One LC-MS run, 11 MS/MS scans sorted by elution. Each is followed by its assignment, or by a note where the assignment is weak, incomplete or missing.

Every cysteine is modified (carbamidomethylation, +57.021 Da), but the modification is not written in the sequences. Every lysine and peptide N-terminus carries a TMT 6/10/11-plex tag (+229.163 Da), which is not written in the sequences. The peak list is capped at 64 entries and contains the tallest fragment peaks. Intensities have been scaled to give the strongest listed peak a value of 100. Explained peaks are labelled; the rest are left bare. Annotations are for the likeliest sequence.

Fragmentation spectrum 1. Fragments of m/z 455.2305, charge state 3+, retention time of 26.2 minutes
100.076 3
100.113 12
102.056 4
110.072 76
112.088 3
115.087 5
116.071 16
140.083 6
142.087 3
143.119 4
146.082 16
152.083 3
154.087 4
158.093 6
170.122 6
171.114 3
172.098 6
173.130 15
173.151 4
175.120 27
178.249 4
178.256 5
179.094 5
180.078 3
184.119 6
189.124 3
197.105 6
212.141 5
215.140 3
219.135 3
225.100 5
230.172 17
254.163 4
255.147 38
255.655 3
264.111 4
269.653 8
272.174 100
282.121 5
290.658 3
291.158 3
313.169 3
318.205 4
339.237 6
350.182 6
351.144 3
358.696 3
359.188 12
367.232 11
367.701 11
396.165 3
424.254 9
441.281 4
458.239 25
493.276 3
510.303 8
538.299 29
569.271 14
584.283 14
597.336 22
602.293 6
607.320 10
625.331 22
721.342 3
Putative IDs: none found

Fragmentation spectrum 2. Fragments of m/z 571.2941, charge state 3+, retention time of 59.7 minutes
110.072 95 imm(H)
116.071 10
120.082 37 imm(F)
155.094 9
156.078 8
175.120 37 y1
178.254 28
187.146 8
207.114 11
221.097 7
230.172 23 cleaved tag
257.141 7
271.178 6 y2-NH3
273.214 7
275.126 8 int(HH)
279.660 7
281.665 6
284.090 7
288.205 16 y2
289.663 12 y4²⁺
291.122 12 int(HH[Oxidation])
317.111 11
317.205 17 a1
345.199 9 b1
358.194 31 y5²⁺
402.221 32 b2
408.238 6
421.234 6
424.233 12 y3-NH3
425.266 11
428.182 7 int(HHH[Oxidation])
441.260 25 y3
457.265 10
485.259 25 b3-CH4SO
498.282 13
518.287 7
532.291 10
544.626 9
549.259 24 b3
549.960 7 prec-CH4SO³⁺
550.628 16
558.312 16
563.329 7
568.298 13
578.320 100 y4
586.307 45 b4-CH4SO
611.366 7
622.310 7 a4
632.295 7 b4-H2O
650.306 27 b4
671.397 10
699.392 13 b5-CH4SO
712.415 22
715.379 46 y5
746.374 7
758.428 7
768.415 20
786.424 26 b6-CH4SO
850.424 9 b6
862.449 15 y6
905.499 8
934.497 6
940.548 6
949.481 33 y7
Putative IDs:
1) DGM[Oxidation]TLSFHHH[Oxidation]LR | 45%
2) DGM[Oxidation]TLSFHH[Oxidation]HLR | 30%

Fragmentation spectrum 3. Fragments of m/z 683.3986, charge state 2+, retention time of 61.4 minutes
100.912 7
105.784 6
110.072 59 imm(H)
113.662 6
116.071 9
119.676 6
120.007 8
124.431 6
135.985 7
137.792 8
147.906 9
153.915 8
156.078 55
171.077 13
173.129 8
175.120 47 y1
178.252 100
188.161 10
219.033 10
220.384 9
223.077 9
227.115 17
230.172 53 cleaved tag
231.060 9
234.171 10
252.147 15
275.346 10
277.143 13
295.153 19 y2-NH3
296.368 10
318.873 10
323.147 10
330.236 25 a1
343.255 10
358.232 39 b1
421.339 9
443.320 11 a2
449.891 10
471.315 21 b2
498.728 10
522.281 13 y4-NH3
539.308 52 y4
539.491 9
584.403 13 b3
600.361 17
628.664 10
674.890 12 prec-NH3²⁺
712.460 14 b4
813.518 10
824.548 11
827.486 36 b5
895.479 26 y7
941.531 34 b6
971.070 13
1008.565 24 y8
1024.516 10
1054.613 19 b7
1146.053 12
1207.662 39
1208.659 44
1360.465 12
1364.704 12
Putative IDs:
1) QIIQDNIHR | 99%
Modified residues: only the fixed ones; Mass error: +7.3 ppm; Intensity explained: 45%; Protein's organism: Desulfitobacterium hafniense; Order not fixed by the main ion series: none

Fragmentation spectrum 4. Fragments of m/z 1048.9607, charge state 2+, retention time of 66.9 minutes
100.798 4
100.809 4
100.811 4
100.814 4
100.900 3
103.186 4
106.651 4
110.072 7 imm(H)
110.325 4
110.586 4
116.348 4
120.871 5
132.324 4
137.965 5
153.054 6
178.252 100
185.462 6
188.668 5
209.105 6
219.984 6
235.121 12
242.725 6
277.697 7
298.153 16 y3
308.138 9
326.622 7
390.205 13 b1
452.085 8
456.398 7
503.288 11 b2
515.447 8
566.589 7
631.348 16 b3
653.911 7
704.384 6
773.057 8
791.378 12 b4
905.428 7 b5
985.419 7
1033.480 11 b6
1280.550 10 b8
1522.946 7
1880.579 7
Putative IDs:
1) CIQCNQCSYVCPHAA | 99%
Modified residues: only the fixed ones; Mass error: +8.1 ppm; Intensity explained: 26%; Protein's organism: Desulfitobacterium hafniense; Order not fixed by the main ion series: C7-S8, Y9-P12, H13-A15

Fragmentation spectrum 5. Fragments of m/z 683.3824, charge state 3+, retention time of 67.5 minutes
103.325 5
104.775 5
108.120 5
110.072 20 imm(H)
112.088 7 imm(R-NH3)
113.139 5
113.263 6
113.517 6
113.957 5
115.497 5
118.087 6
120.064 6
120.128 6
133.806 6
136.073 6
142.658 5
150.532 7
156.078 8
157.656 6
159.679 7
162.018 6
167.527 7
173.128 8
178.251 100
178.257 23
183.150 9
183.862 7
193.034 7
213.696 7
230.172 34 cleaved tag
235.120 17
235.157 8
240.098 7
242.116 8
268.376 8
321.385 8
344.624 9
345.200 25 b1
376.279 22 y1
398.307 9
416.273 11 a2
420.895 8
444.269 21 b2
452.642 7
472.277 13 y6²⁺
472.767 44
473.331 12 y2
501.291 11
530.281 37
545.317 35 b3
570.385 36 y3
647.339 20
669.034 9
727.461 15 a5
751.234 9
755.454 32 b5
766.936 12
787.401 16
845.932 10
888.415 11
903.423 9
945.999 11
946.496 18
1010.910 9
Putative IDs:
1) DVTPIPHN[Deamidated]GCRPPK with an M+1 precursor | 90%
Modified residues: deamidation on N8; Intensity explained: 32%; Protein's organism: Desulfitobacterium hafniense; Order not fixed by the main ion series: P4-I5, P6-N8, G9-R11

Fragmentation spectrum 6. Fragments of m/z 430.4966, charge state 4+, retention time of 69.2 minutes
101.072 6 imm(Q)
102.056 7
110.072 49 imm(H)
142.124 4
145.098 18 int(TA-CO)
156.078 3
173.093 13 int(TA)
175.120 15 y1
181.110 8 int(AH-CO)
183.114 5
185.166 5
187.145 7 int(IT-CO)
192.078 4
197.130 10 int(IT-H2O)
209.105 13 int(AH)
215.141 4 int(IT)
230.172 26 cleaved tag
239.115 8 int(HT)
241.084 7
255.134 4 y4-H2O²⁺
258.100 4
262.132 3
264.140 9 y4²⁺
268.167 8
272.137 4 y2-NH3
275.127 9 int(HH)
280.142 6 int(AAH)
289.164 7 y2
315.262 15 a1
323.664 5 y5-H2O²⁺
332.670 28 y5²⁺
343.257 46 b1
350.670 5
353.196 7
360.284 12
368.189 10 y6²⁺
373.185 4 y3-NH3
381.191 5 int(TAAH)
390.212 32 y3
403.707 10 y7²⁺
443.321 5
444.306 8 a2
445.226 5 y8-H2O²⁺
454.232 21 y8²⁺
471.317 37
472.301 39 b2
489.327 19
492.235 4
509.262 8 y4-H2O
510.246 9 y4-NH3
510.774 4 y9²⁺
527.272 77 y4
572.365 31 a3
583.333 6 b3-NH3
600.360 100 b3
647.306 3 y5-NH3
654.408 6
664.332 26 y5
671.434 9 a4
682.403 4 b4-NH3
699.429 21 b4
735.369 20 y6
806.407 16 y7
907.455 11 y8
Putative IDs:
1) LQ[Deamidated]QVITAAHHTNR | 50%
2) LQQ[Deamidated]VITAAHHTNR | 40%
Protein's organism: Desulfitobacterium hafniense

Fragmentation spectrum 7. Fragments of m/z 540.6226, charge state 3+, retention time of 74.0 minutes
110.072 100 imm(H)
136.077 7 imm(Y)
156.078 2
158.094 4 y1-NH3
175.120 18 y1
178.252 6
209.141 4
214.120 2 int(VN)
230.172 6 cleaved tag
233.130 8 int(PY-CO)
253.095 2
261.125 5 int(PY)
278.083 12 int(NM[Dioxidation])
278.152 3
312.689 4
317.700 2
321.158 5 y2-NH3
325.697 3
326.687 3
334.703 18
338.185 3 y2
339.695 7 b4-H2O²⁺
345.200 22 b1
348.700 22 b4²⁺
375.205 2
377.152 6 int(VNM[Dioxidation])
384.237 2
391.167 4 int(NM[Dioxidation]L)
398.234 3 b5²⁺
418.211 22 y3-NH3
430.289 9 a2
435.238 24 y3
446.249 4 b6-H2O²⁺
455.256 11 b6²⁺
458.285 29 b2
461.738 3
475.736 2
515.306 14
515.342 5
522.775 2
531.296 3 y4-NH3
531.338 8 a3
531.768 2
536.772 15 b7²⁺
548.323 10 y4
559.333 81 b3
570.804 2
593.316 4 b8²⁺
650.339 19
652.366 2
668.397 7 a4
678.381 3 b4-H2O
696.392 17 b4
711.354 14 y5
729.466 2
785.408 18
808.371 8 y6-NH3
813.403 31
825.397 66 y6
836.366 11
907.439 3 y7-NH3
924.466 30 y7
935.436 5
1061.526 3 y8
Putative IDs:
1) DITHVNM[Dioxidation]LPYR | 90%
Modified residues: dioxidation on M7; Mass error: +7.4 ppm; Intensity explained: 78%; Protein's organism: Desulfitobacterium hafniense; Order not fixed by the main ion series: none

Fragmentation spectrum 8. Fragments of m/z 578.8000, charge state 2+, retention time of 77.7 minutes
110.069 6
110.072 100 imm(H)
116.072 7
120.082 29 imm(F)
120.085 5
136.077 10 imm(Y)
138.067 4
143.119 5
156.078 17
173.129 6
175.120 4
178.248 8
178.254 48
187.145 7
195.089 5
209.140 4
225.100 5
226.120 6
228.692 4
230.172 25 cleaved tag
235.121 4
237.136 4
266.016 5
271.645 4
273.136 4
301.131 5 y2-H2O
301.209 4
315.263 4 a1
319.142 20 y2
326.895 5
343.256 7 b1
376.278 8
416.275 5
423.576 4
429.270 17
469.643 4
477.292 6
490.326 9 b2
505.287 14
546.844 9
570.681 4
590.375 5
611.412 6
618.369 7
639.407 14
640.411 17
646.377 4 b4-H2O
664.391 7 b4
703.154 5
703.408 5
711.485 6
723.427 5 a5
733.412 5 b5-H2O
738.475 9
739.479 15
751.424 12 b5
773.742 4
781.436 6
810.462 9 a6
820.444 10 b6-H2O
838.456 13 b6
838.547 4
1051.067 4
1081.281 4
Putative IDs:
1) LFSSSSHY | 95%
Modified residues: only the fixed ones; Mass error: +7.9 ppm; Intensity explained: 44%; Protein's organism: Desulfitobacterium hafniense; Order not fixed by the main ion series: H7-Y8

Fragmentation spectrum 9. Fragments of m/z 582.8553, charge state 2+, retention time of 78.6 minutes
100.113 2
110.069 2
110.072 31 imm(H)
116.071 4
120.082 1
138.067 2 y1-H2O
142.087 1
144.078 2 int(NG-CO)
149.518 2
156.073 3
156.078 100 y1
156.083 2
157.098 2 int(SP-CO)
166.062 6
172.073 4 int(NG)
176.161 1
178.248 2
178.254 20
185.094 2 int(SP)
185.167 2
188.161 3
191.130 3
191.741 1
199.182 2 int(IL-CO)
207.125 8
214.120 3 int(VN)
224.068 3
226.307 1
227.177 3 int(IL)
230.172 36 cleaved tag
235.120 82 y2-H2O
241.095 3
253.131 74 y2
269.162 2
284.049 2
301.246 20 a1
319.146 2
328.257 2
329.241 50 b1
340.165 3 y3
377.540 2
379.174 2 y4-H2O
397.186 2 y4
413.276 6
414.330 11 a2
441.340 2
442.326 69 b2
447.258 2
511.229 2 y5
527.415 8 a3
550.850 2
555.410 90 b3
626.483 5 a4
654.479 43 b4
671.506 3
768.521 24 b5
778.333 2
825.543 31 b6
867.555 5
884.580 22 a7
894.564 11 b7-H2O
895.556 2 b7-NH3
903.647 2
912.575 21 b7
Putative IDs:
1) VILVNGSPH | 99%
Modified residues: only the fixed ones; Mass error: +8.1 ppm; Intensity explained: 88%; Protein's organism: Desulfitobacterium hafniense; Order not fixed by the main ion series: none

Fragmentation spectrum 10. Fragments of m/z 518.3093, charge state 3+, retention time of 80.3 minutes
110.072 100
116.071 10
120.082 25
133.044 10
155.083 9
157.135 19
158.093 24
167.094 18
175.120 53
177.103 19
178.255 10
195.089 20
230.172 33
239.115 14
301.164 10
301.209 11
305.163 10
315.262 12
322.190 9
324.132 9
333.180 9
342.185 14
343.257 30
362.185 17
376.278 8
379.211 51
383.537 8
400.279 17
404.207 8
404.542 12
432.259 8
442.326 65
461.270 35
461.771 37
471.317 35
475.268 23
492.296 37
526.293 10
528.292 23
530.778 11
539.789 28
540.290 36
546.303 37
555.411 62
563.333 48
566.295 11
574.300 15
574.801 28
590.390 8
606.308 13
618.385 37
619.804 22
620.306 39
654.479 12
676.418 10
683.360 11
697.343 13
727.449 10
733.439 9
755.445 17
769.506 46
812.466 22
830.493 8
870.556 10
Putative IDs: no confident match

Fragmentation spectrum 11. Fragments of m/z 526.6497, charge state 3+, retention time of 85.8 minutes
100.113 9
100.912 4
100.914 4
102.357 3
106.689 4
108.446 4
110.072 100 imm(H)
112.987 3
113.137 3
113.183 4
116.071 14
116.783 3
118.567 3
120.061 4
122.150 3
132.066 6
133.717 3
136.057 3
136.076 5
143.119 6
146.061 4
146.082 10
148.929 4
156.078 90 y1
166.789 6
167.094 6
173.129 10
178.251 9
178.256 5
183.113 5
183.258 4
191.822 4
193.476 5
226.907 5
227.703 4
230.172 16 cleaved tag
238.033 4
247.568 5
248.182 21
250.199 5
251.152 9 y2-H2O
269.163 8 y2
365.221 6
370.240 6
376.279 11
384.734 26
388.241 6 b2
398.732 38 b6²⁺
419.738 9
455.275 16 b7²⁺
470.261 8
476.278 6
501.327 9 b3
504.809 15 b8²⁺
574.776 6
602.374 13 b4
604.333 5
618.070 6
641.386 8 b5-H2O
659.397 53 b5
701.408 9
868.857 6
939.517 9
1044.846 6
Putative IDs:
1) SALTGHLVLSTIH | 99%
Modified residues: only the fixed ones; Mass error: +8.4 ppm; Intensity explained: 54%; Protein's organism: Desulfitobacterium hafniense; Order not fixed by the main ion series: S1-A2, L9-T11

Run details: Taxon: Desulfitobacterium hafniense DCB-2. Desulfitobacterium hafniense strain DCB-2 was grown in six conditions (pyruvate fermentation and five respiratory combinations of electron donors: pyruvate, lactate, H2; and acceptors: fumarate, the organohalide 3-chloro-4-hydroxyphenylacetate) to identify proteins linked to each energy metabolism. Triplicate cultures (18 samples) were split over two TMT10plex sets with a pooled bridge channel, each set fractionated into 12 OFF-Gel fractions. Sample conditions: strain: DCB-2; material: cells; extract: OFF-Gel peptide fraction; fraction: 10. For digestion, trypsin was used. The spectra come from Orbitrap Fusion Lumos, and fragmentation was by HCD.